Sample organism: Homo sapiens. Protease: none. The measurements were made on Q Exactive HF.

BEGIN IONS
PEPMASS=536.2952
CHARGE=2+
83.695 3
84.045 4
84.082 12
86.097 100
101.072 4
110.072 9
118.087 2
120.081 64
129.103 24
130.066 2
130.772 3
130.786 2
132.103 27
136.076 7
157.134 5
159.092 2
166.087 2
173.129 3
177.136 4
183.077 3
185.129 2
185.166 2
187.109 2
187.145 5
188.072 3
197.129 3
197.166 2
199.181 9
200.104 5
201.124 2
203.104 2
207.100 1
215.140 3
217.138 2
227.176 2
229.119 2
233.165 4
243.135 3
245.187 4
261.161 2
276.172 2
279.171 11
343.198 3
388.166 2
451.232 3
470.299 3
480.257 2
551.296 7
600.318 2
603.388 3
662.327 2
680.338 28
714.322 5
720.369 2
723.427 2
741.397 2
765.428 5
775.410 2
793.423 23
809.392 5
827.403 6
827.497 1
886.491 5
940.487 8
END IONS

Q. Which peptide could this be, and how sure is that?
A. TLQHAEIFL
Chance of being right: 0.99

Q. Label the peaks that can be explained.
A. E-18 immonium 84.045; L/I immonium 86.097; Q immonium 101.072; H immonium 110.072; F immonium 120.081; y(1) 132.103; a(2) 187.145; b(2)-18 197.129; b(2) 215.140; EI internal 243.135; y(2)-18 261.161; y(2) 279.171; b(3) 343.198; HAEI internal 451.232; b(4) 480.257; b(5) 551.296; b(6)-18 662.327; b(6) 680.338; a(7) 765.428; b(7)-18 775.410; b(7) 793.423; b(8) 940.487

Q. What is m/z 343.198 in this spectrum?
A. The signal at m/z 343.198 corresponds to b(3), namely the first 3 residues (TLQ), charge 1+.

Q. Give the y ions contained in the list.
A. y1 and y2.